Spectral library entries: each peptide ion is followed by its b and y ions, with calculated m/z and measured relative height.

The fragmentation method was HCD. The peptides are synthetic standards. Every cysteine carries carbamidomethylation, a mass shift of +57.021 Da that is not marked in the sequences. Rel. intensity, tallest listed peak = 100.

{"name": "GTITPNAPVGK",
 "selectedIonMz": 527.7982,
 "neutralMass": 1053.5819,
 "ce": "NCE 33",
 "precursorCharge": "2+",
 "ions": [[147.113, 3, "y1"], [159.076, 7, "b2"], [204.134, 14, "y2"], [272.160, 6, "b3"], [303.203, 2, "y3"], [341.698, 33, "y7(2+)"], [373.208, 16, "b4"], [392.222, 7, "y8(2+)"], [400.255, 55, "y4"], [471.293, 17, "y5"], [585.336, 12, "y6"], [655.341, 1, "b7"], [682.388, 100, "y7"], [783.436, 34, "y8"], [896.520, 5, "y9"]]}

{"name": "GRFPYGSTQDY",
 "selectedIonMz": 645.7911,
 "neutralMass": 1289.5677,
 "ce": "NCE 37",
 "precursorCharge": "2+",
 "ions": [[182.081, 100, "y1"], [214.130, 34, "b2"], [297.108, 32, "y2"], [361.198, 30, "b3"], [621.314, 37, "b5"], [678.336, 55, "b6"], [765.368, 30, "b7"], [866.416, 24, "b8"], [994.474, 16, "b9"], [1109.501, 25, "b10"]]}

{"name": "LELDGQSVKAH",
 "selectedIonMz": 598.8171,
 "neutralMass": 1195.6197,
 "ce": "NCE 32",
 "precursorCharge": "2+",
 "ions": [[156.077, 78, "y1"], [227.114, 18, "y2"], [243.134, 100, "b2"], [355.209, 26, "y3"], [356.218, 7, "b3"], [363.698, 9, "y7(2+)"], [421.212, 21, "y8(2+)"], [454.277, 11, "y4"], [471.245, 7, "b4"], [477.754, 30, "y9(2+)"], [541.309, 29, "y5"], [542.275, 8, "y10(2+)"], [656.325, 2, "b6"], [669.368, 6, "y6"], [726.389, 43, "y7"], [841.416, 51, "y8"], [842.425, 13, "b8"], [954.500, 55, "y9"], [1041.557, 7, "b10"], [1083.543, 9, "y10"]]}

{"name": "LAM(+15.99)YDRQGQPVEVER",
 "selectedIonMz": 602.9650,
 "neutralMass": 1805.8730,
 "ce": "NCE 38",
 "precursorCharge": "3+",
 "ions": [[175.119, 84, "y1"], [185.128, 33, "b2"], [364.701, 9, "y6(2+)"], [403.230, 26, "y3"], [532.273, 42, "y4"], [599.320, 22, "y10(2+)"], [631.341, 28, "y5"], [728.394, 100, "y6"], [738.365, 60, "y12(2+)"], [811.883, 15, "y13(2+)"], [847.402, 24, "y14(2+)"], [1041.532, 11, "y9"], [1079.494, 12, "b9"]]}

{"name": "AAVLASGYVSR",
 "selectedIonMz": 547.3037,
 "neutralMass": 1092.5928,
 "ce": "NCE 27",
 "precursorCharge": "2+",
 "ions": [[143.081, 10, "b2"], [175.119, 2, "y1"], [242.150, 52, "b3"], [262.151, 4, "y2"], [334.672, 1, "y6(2+)"], [355.234, 15, "b4"], [361.219, 3, "y3"], [370.190, 1, "y7(2+)"], [426.271, 7, "b5"], [426.732, 3, "y8(2+)"], [476.267, 4, "y9(2+)"], [511.785, 1, "y10(2+)"], [513.303, 2, "b6"], [524.283, 5, "y4"], [570.325, 1, "b7"], [581.304, 27, "y5"], [668.336, 73, "y6"], [733.388, 1, "b8"], [739.373, 100, "y7"], [852.457, 62, "y8"], [951.526, 9, "y9"]]}

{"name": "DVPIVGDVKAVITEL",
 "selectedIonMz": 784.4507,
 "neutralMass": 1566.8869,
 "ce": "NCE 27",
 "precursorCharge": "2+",
 "ions": [[132.102, 27, "y1"], [215.103, 44, "b2"], [261.145, 45, "y2"], [312.155, 100, "b3"], [362.192, 98, "y3"], [425.239, 92, "b4"], [475.276, 23, "y4"], [524.308, 46, "b5"], [547.316, 19, "b11(2+)"], [572.335, 6, "y11(2+)"], [581.329, 35, "b6"], [603.858, 26, "b12(2+)"], [645.382, 6, "y6"], [654.382, 5, "b13(2+)"], [677.403, 59, "y13(2+)"], [773.477, 13, "y7"], [795.425, 14, "b8"], [872.545, 20, "y8"], [987.572, 9, "y9"], [1044.594, 65, "y10"], [1093.625, 30, "b11"], [1143.662, 46, "y11"], [1206.709, 12, "b12"], [1353.799, 8, "y13"]]}

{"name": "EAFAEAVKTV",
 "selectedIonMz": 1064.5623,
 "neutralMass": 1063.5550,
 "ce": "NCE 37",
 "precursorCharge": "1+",
 "ions": [[201.087, 100, "b2"], [219.134, 6, "y2"], [347.229, 19, "y3"], [348.155, 67, "b3"], [419.193, 44, "b4"], [548.235, 19, "b5"], [619.272, 10, "b6"]]}